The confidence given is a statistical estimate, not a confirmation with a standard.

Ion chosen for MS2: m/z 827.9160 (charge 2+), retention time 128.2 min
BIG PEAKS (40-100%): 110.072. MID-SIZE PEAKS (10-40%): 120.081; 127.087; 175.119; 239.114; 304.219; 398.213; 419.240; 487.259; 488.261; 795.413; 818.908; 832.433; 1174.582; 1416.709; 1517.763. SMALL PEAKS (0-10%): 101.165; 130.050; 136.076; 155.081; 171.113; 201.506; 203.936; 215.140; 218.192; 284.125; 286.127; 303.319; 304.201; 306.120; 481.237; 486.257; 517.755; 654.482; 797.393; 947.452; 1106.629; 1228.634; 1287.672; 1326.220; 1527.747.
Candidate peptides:
#1 HTEINLDNAIDMIR (99%)
Mods: none
Precursor error: +1.8 ppm
Protein: NAD(P) transhydrogenase, mitochondrial (NNT, Q13423)
Protein positions: 909-922
Organism: Homo sapiens
Specificity: one end was not made by the enzyme
What each peak is:
immonium H 110.07
y1 175.12
b2 239.11
y3 419.24
b4 481.24
prec-H2O²⁺ 818.91
y7 832.43
y8 947.45
y10 1174.58
y11 1287.67
y12 1416.71
y13 1517.76

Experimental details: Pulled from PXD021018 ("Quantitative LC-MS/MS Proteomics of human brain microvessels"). The biological material was derived from Homo sapiens. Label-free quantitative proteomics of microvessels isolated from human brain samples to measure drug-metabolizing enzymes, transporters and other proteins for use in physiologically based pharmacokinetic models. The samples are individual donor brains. Sample conditions: material: brain microvessels; extract: tryptic peptides (FASP). Digestion of the proteins employed trypsin. Setup: Q Exactive HF, HCD.